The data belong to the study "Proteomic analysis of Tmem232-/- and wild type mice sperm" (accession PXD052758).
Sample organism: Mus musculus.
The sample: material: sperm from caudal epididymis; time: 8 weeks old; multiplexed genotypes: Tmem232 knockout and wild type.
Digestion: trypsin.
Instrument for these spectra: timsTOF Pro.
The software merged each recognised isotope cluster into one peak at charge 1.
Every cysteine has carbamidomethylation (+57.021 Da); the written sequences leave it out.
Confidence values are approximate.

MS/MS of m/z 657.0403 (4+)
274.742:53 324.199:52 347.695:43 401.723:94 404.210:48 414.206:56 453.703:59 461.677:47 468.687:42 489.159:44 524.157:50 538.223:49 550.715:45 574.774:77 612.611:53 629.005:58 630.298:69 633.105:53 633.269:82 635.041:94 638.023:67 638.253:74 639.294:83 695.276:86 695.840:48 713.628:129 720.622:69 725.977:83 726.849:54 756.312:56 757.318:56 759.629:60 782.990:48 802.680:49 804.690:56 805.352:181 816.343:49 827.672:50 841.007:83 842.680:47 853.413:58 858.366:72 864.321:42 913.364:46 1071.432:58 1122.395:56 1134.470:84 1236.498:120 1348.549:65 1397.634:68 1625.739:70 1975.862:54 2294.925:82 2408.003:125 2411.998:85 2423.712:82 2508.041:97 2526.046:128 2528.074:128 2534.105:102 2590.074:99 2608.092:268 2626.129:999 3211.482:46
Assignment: VNKECCHGDLLECADDRAELAK and a sodium ion in place of a proton (+21.982 Da), position not fixed by the fragments (low, 40%)
Observed mass: 2624.132 Da
Assignments: 324.20 (b3-H2O), 401.72 (y7++), 574.77 (y10++), 630.30 (y11-H2O++), 639.29 (y11++), 695.84 (y12++), 804.69 (y20+++), 1122.40 (b9), 1348.55 (b11), 2294.93 (b19), 2408.00 (b20), 2412.00 (y20), 2508.04 (y21-H2O), 2526.05 (y21)